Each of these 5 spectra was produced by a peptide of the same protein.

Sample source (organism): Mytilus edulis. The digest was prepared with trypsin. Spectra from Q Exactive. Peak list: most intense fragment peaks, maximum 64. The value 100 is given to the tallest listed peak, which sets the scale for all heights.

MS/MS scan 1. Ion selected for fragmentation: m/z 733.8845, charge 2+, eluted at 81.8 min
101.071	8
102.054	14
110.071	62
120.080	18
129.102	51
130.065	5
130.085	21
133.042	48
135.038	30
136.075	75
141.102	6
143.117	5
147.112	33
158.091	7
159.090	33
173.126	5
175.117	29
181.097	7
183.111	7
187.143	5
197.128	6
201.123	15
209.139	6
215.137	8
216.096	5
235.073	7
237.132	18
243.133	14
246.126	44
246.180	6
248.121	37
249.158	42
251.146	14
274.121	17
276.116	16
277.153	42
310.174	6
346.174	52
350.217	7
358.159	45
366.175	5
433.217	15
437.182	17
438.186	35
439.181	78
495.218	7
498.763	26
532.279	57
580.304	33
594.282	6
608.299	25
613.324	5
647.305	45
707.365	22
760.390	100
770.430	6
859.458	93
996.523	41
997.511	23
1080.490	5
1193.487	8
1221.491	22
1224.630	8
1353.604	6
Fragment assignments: 760.390 = y7, 859.458 = y8, 110.071 = immonium H, 532.279 = y5, 358.159 = b3, 647.305 = y6, 996.523 = y9, 580.304 = a5, 175.117 = y1, 498.763 = y9²⁺, 608.299 = b5, 707.365 = b6, 433.217 = y4, 243.133 = b2, 102.054 = immonium E, 215.137 = a2, 1224.630 = y11, 158.091 = y1-NH3, 495.218 = internal EDLH, 350.217 = internal LHV, 366.175 = internal DLH
Best candidate: LEDLHVLDVSGNR, 0.99

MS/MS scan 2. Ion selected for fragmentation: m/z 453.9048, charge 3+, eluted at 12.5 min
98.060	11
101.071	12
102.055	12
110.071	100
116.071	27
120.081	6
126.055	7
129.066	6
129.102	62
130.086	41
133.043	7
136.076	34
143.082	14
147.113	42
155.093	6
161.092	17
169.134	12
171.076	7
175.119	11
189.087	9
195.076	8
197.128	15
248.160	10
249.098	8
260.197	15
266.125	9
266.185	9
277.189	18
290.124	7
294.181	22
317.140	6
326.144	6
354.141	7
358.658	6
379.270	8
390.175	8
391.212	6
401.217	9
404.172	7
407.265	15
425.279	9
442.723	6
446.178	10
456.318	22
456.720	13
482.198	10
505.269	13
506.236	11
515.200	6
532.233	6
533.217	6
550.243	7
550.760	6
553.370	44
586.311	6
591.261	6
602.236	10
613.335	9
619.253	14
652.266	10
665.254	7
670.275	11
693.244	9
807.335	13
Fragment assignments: 110.071 = immonium H, 129.102 = y1-H2O, 553.370 = y5, 147.113 = y1, 130.086 = y1-NH3, 294.181 = internal PPV, 456.318 = y4, 277.189 = y5²⁺, 161.092 = a2, 407.265 = internal PPVI, 260.197 = y2, 197.128 = internal PV, 807.335 = b7, 102.055 = immonium E, 169.134 = internal PV-CO, 101.071 = immonium Q, 670.275 = b6, 652.266 = b6-H2O, 482.198 = internal HQSE, 266.125 = internal HQ, 189.087 = b2, 354.141 = internal SEH, 404.172 = b7²⁺, 171.076 = b2-H2O, 391.212 = y10³⁺, 586.311 = y10²⁺, 326.144 = b3, 550.760 = b10²⁺
Best candidate: STHQSEHPPVIK, 0.99

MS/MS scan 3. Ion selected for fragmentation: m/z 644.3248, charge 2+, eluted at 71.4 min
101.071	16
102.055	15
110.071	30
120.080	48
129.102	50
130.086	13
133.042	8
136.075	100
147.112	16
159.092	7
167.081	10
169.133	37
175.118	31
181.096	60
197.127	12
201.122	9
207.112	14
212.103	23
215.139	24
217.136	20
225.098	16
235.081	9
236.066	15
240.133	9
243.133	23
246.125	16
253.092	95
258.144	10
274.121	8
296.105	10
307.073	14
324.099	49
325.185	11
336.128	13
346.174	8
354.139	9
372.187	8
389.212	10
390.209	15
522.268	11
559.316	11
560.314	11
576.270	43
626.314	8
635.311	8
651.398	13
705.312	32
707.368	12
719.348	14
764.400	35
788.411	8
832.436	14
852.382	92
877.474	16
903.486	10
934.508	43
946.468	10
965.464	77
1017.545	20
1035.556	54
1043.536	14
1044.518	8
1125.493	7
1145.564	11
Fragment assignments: 253.092 = b2, 1035.556 = y11, 120.080 = immonium F, 934.508 = y10, 764.400 = y8, 175.118 = y1, 110.071 = immonium H, 1017.545 = y11-H2O, 225.098 = a2, 336.128 = b3-H2O, 560.314 = y6, 354.139 = b3, 235.081 = b2-H2O, 635.311 = precursor-H2O²⁺
Best candidate: DHTGLGFSIAGGR, 0.99

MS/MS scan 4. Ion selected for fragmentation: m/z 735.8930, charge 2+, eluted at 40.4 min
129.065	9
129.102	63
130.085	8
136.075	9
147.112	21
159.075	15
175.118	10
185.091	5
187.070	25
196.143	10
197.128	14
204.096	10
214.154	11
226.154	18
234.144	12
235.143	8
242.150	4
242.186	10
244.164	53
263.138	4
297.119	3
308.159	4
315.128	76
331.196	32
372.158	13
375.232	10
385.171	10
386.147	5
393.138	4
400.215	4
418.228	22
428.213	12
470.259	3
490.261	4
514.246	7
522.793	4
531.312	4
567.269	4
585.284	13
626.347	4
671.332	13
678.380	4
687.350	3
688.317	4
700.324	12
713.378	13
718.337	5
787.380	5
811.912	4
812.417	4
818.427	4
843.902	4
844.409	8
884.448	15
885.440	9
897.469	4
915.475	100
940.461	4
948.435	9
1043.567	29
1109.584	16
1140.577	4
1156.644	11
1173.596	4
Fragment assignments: 915.475 = y9, 315.128 = b3, 129.102 = y1-H2O, 331.196 = y3, 1043.567 = y10, 187.070 = b2, 418.228 = y4, 147.112 = y1, 226.154 = internal KP, 159.075 = a2, 585.284 = internal PGTEIS, 428.213 = b4, 234.144 = y2, 214.154 = internal QI-CO, 1156.644 = y11, 242.186 = internal IK, 385.171 = internal PGTE, 130.085 = y1-NH3, 185.091 = internal SP, 940.461 = b9, 400.215 = y4-H2O, 897.469 = y9-H2O, 678.380 = y13²⁺, 242.150 = internal QI, 531.312 = y5, 1140.577 = b11, 818.427 = y8, 297.119 = b3-H2O
Best candidate: DAQIKPGTEISPSK, 0.99

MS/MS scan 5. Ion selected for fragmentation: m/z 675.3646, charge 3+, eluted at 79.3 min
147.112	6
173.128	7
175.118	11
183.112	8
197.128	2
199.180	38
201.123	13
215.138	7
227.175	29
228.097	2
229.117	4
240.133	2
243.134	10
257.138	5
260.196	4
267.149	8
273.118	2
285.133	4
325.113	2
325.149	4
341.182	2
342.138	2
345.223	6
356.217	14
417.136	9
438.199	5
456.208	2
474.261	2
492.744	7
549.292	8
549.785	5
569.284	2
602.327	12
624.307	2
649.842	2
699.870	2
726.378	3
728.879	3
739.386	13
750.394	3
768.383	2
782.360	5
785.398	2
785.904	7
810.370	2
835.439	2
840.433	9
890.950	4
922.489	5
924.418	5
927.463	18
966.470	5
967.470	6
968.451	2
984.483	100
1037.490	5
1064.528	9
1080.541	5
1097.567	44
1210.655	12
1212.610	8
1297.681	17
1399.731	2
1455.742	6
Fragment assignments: 984.483 = y9, 1097.567 = y10, 199.180 = a2, 227.175 = b2, 927.463 = y8, 1297.681 = y12, 356.217 = b3, 201.123 = internal SL, 739.386 = y6, 1210.655 = y11, 602.327 = y5, 175.118 = y1, 243.134 = internal LE, 840.433 = y7, 183.112 = internal SL-H2O, 549.292 = y10²⁺, 215.138 = internal LE-CO, 173.128 = internal SL-CO, 492.744 = y9²⁺, 345.223 = y3, 1455.742 = y14, 967.470 = y9-NH3, 966.470 = y9-H2O, 1080.541 = y10-NH3, 229.117 = internal EV, 890.950 = y17-NH3²⁺, 785.398 = y15²⁺, 699.870 = y13²⁺, 474.261 = y4, 273.118 = internal NGT
Best candidate: ILEVNGTSLIGSTHQEAVR, 0.99

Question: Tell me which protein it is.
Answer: SCRIB (MEDL_5101, A0A8S3Q6B9).